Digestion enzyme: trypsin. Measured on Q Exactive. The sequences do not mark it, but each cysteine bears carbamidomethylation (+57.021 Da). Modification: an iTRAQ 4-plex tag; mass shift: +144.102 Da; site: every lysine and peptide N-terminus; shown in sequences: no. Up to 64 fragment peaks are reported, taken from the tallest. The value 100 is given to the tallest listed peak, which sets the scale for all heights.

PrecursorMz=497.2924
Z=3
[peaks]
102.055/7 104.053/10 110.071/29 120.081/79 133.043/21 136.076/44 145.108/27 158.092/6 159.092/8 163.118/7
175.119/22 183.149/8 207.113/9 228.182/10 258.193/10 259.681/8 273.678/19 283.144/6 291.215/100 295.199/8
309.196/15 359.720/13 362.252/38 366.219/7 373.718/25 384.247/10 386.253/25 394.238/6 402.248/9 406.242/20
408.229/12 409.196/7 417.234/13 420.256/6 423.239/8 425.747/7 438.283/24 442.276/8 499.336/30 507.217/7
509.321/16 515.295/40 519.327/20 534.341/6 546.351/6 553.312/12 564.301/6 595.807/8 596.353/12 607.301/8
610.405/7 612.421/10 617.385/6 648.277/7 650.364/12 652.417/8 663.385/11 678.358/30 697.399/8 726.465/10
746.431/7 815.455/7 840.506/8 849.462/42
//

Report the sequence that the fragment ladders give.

The neutral mass is 1488.855 Da for the 3+ precursor at m/z 497.2924.

y series, read from the C-terminus, starting from water plus a proton (19.018):
y1 291.215: +272.197 = K(+144.10)
y2 406.242: +115.027 = D
y3 519.327: +113.085 = L/I
y4 650.364: +131.037 = M
Difference between MH+ and the last y ion: 839.50 = an unresolved gap

Reading the b ions from the N-terminus, with a proton (1.007) as the start:
b1 258.193: +257.186 = L/I with the terminal +144.10
b2 386.253: +128.060 = Q
b3 499.336: +113.083 = L/I
b4 612.421: +113.085 = L/I
b5 726.465: +114.044 = N
b6 840.506: +114.041 = N

IQLINNMLDK, calculated mass 1488.858 Da, is the peptide that was matched. The steps do not tell L from I, so the letters chosen there are not shown by the ladders.

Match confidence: 99%
Ions assigned: 104.053 imm(M) | 145.108 cleaved tag | 258.193 b1 | 291.215 y1 | 386.253 b2 | 406.242 y2 | 499.336 b3 | 519.327 y3 | 612.421 b4 | 650.364 y4 | 726.465 b5 | 840.506 b6